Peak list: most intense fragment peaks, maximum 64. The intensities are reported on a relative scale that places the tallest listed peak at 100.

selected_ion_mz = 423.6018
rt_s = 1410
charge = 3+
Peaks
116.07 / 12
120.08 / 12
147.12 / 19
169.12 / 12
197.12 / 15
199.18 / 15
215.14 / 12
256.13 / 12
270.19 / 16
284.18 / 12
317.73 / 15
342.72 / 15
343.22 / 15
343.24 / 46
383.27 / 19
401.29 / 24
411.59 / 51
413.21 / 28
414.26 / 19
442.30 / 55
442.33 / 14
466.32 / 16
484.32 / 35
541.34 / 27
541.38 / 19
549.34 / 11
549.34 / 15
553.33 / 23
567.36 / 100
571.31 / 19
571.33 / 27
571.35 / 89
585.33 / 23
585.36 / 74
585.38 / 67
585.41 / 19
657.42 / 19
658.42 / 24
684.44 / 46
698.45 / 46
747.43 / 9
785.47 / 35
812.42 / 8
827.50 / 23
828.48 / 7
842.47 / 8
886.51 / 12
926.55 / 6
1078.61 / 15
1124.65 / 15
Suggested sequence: RIITTLEVPVK
ID confidence: 99%
Mods: none
Chemical formula: C58H105N15O16
From protein: Uncharacterized protein (X801_07105, A0A1S8WRW1)
Protein's organism: Opisthorchis viverrini
Neutral mass: 1267.784 Da
Fragment annotation:
147.12	y1
343.24	y3
442.30	y4
571.35	y5
684.44	y6
342.72	y6²⁺
785.47	y7
886.51	y8
270.19	b2
383.27	b3
484.32	b4
585.38	b5
698.45	b6
827.50	b7
414.26	b7²⁺
926.55	b8
553.33	y5-H2O
466.32	b4-H2O
567.36	b5-H2O
284.18	b5-H2O²⁺
197.12	int. VP

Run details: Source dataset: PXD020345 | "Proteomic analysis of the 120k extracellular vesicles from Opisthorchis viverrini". Derived from Opisthorchis viverrini. The sample: material: 120k extracellular vesicles from adult worm excretory/secretory products; medium: RPMI 1640 with 1% glucose; extract: intravesicular cargo proteins (sonication release); fraction: gel slice 5. The enzyme used for digestion was trypsin. These spectra were measured on TripleTOF 6600.